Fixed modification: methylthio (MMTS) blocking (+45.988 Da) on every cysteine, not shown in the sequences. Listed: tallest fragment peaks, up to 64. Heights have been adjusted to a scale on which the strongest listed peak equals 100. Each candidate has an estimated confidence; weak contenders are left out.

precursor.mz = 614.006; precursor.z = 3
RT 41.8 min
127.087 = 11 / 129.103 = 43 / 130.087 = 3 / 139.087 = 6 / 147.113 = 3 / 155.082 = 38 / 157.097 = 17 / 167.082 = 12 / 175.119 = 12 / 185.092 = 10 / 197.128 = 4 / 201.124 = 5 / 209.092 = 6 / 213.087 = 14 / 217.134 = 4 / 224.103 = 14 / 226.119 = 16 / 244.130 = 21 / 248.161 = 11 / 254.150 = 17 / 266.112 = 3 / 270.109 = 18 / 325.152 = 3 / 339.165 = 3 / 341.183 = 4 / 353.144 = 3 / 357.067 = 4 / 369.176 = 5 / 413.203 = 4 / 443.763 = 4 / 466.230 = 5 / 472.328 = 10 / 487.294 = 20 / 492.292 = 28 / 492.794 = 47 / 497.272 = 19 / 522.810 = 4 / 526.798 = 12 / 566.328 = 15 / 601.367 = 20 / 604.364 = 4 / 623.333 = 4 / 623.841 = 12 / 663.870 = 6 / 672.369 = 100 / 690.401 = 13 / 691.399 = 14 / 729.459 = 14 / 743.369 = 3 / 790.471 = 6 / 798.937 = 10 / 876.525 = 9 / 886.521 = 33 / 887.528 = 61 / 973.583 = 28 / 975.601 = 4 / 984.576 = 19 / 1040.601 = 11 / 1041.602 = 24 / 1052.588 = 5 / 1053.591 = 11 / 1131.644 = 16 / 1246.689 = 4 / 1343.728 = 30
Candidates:
1. KDPGVPN(deam)SAPFKEALLR, probability 99%
Modified residues: deamidation on N7 | Molecular formula: C83H134N22O25 | Theoretical neutral mass: 1838.9890 Da | Intensity explained: 43% | Protein: Guanine nucleotide-binding protein-like 3 (Gnl3, Q8CI11) | Observed mass: 1838.996 Da
Fragment annotation: 175.12 y1 | 472.33 y4 | 601.37 y5 | 729.46 y6 | 876.53 y7 | 973.58 y8 | 487.29 y8^2+ | 522.81 y9^2+ | 1131.64 y10 | 566.33 y10^2+ | 1246.69 y11 | 623.84 y11^2+ | 1343.73 y12 | 672.37 y12^2+ | 798.94 y15^2+ | 244.13 b2 | 341.18 b3 | 497.27 b5 | 226.12 b2-H2O | 254.15 int PGV | 270.11 int DPG | 369.18 int DPGV | 466.23 int PGVPN(deam)

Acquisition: Organism: Mus musculus. The study asks which proteins bind the long non-coding RNA lnc-GD2H in mouse C2C12 myoblasts. Biotinylated lnc-GD2H RNA made by in vitro transcription was incubated with C2C12 protein extract and pulled down with streptavidin beads. A gel band differing from the antisense control was excised for MS identification. Sample conditions: strain: C2C12; material: myoblast cell protein extract; treatment: biotinylated lnc-GD2H RNA pulldown; extract: streptavidin RNA pulldown, excised gel band. The digestion used trypsin. Data acquired on Q Exactive.